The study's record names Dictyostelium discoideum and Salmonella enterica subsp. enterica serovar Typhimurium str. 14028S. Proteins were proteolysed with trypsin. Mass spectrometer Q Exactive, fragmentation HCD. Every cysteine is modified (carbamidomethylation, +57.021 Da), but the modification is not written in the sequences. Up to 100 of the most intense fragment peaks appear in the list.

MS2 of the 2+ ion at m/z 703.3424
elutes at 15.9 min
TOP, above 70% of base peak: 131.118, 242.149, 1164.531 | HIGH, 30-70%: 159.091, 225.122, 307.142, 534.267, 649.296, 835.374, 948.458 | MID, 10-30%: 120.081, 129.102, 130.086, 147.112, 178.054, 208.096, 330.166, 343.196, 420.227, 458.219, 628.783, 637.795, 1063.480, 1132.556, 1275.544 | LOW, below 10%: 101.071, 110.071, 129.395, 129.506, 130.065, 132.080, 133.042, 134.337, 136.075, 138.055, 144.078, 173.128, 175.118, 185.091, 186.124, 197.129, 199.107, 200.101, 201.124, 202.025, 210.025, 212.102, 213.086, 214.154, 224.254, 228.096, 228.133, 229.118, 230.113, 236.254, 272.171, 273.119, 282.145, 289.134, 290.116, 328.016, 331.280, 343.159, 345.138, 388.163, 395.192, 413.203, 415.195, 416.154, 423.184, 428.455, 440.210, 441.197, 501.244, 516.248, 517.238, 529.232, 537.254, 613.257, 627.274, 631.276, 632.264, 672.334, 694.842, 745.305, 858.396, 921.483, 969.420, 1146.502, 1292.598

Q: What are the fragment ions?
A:
y1 147.112
y2 307.142
y3 420.227
y4 534.267
y5 649.296
y6 835.374
y7 948.458
y8 1063.480
y9 1164.531
y10 1292.598
b2 242.149
b3 343.196
b4 458.219
y1-H2O 129.102
y1-NH3 130.086
y2-H2O 289.134
y2-NH3 290.116
y4-NH3 517.238
y5-NH3 632.264
y10-H2O^2+ 637.795
b2-NH3 225.122
b4-H2O 440.210
b4-NH3 441.197
b8-NH3 969.420
a2 214.154
int DL-CO 201.124
int QT-H2O 212.102
int NI 228.133
int DL 229.118
int QT 230.113
int TDL 330.166
int DNI 343.159
int QTD 345.138
int NIC 388.163
int DLW 415.195
int WDN 416.154
imm. Q 101.071
imm. C(cam) 133.042
imm. W 159.091

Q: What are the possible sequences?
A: IQTDLWDNICK
Est. probability: 0.99

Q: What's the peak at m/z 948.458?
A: The peak at m/z 948.458 is the ion y7, which here means the last 7 residues (LWDNICK), charge 1+.

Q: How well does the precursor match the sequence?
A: Using the theoretical m/z of 703.3427, one obtains an error of -0.4 ppm.

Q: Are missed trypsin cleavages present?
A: The peptide contains none.

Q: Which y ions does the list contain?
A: y1, y2, y3, y4, y5, y6, y7, y8, y9 and y10.